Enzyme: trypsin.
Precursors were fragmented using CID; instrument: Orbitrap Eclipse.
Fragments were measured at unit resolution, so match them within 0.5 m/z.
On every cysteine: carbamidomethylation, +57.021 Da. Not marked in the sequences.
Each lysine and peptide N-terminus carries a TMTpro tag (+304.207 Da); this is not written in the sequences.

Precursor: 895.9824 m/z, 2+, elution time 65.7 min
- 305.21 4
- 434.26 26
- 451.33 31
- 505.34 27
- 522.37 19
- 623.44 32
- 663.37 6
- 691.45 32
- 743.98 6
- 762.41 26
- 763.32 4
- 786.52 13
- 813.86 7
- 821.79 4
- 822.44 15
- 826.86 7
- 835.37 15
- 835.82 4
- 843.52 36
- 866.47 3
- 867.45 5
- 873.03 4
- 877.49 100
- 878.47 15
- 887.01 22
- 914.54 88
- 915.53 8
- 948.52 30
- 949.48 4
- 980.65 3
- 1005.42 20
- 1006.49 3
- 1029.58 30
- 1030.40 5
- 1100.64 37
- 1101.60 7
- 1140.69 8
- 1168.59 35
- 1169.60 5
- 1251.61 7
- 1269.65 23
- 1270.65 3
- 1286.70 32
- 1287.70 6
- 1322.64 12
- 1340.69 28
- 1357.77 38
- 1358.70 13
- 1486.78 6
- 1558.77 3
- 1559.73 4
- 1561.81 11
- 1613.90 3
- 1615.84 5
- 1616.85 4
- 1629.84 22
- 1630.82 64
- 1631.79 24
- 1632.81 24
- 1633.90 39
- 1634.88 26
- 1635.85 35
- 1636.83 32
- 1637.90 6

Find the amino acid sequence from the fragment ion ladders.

With m/z 895.9824 and charge 2+, the precursor has a neutral mass of 1789.950 Da.

y series read C-terminus first; origin at water plus a proton (19.018):
y1 451.33: +432.31 = K(+304.21)
y2 522.37: +71.04 = A
y3 623.44: +101.07 = T
y4 786.52: +163.08 = Y
y5 843.52: +57.00 = G
y6 914.54: +71.02 = A
y7 1029.58: +115.04 = D
y8 1100.64: +71.06 = A
y9 1286.70: +186.06 = W
y10 1357.77: +71.07 = A
The whole peptide (MH+) lies 433.19 above the last y ion, matching E with the terminal +304.21

b ions in order from the N-terminus, measured from a proton (1.007):
b1 434.26: +433.25 = E with the terminal +304.21
b2 505.34: +71.08 = A
b3 691.45: +186.11 = W
b4 762.41: +70.96 = A
b5 877.49: +115.08 = D
b6 948.52: +71.03 = A
b7 1005.42: +56.90 = G
b8 1168.59: +163.17 = Y
b9 1269.65: +101.06 = T
b10 1340.69: +71.04 = A
What is left from the last b ion to MH+ less water: 432.26 = K(+304.21)

The matched peptide reads EAWADAGYTAK and has a calculated mass of 1789.950 Da.

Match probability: 99%
Ions assigned: 434.26 is b_1+, 451.33 is y_1+, 505.34 is b_2+, 522.37 is y_2+, 623.44 is y_3+, 663.37 is a_3+, 691.45 is b_3+, 762.41 is b_4+, 763.32 is b_4+ M+1, 786.52 is y_4+, 843.52 is y_5+, 877.49 is b_5+, 878.47 is b_5+ M+1, 887.01 is parent-H2O++, 914.54 is y_6+, 915.53 is y_6+ M+1, 948.52 is b_6+, 949.48 is b_6+ M+1, 1005.42 is b_7+, 1006.49 is b_7+ M+1, 1029.58 is y_7+, 1030.40 is y_7+ M+1, 1100.64 is y_8+, 1101.60 is y_8+ M+1, 1140.69 is a_8+, 1168.59 is b_8+, 1169.60 is b_8+ M+1, 1251.61 is b_9-H2O+, 1269.65 is b_9+, 1270.65 is b_9+ M+1, 1286.70 is y_9+, 1287.70 is y_9+ M+1, 1322.64 is b_10-H2O+, 1340.69 is b_10+, 1357.77 is y_10+, 1358.70 is y_10+ M+1